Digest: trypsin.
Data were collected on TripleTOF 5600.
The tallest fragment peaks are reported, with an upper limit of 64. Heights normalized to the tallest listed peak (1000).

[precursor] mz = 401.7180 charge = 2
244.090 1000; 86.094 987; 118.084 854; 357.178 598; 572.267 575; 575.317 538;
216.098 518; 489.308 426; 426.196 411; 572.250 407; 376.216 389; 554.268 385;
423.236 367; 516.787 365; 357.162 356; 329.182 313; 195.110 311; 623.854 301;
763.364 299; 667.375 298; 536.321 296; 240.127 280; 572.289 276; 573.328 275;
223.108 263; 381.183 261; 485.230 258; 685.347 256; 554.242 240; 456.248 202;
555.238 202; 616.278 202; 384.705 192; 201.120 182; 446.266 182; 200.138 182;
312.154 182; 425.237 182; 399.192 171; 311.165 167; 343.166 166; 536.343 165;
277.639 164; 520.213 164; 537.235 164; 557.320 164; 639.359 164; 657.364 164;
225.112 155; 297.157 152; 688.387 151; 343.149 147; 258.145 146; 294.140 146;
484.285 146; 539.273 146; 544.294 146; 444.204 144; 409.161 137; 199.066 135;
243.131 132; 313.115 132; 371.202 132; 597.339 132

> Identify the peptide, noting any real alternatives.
{"NEIQSLV": "confident, 99%"}

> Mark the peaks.
446.266 y4; 688.387 y6; 244.090 b2; 357.178 b3; 485.230 b4; 572.267 b5; 685.347 b6; 555.238 b5-17; 216.098 a2; 329.182 a3; 86.094 imm L/I

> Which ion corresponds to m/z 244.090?
Ion b2 is the peak at m/z 244.090: the first 2 residues (NE), charge 1+.

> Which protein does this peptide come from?
Tumor necrosis factor receptor superfamily member 6 (FAS, P25445), residues 329 to 335.

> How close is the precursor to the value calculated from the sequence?
The deviation from the calculated m/z of 401.7189 is -2.2 ppm.